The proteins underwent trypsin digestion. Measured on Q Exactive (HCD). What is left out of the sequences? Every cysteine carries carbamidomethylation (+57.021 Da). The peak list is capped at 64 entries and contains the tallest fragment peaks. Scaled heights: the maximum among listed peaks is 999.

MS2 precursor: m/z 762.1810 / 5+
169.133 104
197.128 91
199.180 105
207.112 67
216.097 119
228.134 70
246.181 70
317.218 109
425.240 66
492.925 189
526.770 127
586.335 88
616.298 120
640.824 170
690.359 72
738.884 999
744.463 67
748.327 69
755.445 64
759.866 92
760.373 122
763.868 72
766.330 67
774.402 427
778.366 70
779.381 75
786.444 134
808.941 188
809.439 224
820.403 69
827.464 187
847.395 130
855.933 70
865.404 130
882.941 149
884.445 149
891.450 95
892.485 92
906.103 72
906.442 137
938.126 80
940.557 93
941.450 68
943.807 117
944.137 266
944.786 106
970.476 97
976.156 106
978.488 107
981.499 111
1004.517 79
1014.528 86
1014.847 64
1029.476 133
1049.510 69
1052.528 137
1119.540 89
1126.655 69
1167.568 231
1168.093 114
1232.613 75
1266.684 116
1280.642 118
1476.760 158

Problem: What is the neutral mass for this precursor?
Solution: 3805.869 Da, which is the difference m/z − 1.00728 multiplied by 5.

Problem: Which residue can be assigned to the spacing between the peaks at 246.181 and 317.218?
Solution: They sit 71.037 apart, and that matches alanine (A) (residue mass 71.037).

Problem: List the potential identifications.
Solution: GASSFTSQVIIMNHPGQIGNGYAPVLDCHTSHIAVK
Match probability: 0.99

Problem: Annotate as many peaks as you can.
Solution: 169.133 = internal-PV-CO; 197.128 = internal-PV; 216.097 = b3; 228.134 = internal-QV; 246.181 = y2; 317.218 = y3; 425.240 = internal-PVLD; 492.925 = y13 3+; 526.770 = y9 2+; 640.824 = y11 2+; 690.359 = y12 2+; 738.884 = y13 2+; 748.327 = b8-H2O; 755.445 = y7; 766.330 = b8; 774.402 = y14 2+; 847.395 = b9-H2O; 855.933 = y15 2+; 865.404 = b9; 884.445 = y16 2+; 906.103 = y25 3+; 906.442 = y25 3+ M+1; 943.807 = y26 3+; 944.137 = y26 3+ M+1; 978.488 = b10; 981.499 = y27 3+; 1052.528 = y9; 1280.642 = y11; 1476.760 = y13

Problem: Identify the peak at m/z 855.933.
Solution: Ion y15 2+ is the peak at m/z 855.933: the last 15 residues (YAPVLDCHTSHIAVK), charge 2+.

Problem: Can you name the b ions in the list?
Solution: b3, b8, b9 and b10.

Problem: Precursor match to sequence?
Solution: Error in ppm: +0.5 (calculated m/z 762.1806).